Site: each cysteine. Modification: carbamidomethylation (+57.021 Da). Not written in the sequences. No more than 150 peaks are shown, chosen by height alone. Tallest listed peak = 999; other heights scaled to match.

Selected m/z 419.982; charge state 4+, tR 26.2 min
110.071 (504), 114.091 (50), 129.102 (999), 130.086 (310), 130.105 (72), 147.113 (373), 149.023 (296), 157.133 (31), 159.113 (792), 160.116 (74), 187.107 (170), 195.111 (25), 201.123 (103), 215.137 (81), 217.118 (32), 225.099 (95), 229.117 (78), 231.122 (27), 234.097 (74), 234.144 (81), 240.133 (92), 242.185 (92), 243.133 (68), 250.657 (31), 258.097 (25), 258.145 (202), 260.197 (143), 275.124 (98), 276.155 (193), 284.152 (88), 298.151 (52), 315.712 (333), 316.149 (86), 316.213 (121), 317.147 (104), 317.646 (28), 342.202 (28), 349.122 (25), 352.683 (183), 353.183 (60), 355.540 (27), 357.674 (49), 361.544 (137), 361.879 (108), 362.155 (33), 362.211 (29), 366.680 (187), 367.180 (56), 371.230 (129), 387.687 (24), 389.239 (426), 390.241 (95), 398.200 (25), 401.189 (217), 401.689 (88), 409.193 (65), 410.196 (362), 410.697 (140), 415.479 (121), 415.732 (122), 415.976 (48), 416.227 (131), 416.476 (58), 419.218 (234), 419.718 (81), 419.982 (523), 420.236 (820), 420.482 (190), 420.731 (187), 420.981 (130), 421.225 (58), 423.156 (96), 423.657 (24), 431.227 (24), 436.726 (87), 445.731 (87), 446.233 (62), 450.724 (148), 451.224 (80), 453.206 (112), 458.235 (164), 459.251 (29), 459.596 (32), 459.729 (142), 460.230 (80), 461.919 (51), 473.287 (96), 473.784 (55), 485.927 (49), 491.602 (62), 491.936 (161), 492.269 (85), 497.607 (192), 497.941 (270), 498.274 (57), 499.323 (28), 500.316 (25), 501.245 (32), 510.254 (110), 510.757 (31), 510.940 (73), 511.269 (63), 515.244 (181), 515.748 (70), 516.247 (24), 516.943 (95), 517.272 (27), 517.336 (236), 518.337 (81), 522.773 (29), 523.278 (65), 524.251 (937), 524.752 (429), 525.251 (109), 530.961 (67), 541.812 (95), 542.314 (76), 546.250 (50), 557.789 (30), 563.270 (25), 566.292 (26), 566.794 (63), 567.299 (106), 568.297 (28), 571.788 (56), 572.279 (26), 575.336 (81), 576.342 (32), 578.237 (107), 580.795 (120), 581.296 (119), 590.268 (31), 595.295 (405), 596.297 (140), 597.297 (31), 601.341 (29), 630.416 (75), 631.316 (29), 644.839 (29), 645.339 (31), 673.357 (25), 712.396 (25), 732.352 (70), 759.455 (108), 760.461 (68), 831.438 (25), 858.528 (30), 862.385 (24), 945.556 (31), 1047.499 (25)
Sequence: SVDRHHSVEIKIEK
Certainty: confident, 99%
Modifications: none | Calculated mass: 1675.9006 Da | Matched intensity: 76% | Backbone bonds with an ion: 11 of 13 | From protein: Scaffold attachment factor B2 (SAFB2, Q14151) | Position in protein: 507-520 | Species: Homo sapiens | Precursor neutral mass: 1675.899 Da | Stretches of unproven order: S1-V2, D3-R4
Peak assignments:
110.071 → imm H
129.102 → y1-H2O
130.086 → y1-NH3
130.105 → y1-H2O 13C
147.113 → y1
159.113 → a2
160.116 → a2 13C
187.107 → b2
201.123 → internal-VE-CO
215.137 → internal-EI-CO
225.099 → internal-HS
229.117 → internal-VE
242.185 → internal-IK
243.133 → internal-EI
250.657 → y4-NH3++
258.145 → y2-H2O
275.124 → internal-HH
276.155 → y2
298.151 → b5++
315.712 → y5++
316.149 → internal-SVE
316.213 → y5++ 13C
342.202 → internal-VEI
357.674 → b6-H2O++
361.544 → y9+++
361.879 → y9+++ 13C
362.155 → internal-HHS
362.211 → y9+++ 13C2
366.680 → b6++
367.180 → b6++ 13C
371.230 → y3-H2O
389.239 → y3
390.241 → y3 13C
401.189 → b7-H2O++
401.689 → b7-H2O++ 13C
409.193 → internal-DRH
410.196 → b7++
410.697 → b7++ 13C
415.479 → parent-H2O++++
415.732 → parent-H2O++++ 13C
419.982 → parent++++
420.236 → parent++++ 13C
431.227 → internal-RHH
450.724 → b8-H2O++
451.224 → b8-H2O++ 13C
453.206 → internal-HSVE
458.235 → b4
459.729 → b8++
460.230 → b8++ 13C
473.287 → y8++
473.784 → y8++ 13C
497.607 → y12+++
497.941 → y12+++ 13C
498.274 → y12+++ 13C2
499.323 → y4-H2O
510.940 → b13+++
515.244 → b9-H2O++
515.748 → b9-H2O++ 13C
516.247 → b9-H2O++ 13C2
517.336 → y4
518.337 → y4 13C
524.251 → b9++
524.752 → b9++ 13C
525.251 → b9++ 13C2
541.812 → y9++
542.314 → y9++ 13C
546.250 → internal-DRHH
567.299 → a5
571.788 → b10-H2O++
572.279 → b10-NH3++
580.795 → b10++
581.296 → b10++ 13C
595.295 → b5
596.297 → b5 13C
597.297 → b5 13C2
601.341 → y10-H2O++
630.416 → y5
644.839 → b11++
645.339 → b11++ 13C
732.352 → b6
759.455 → y6
760.461 → y6 13C
858.528 → y7
945.556 → y8
1047.499 → b9

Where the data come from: The sample under study is from Homo sapiens. Peptides were fragmented with HCD.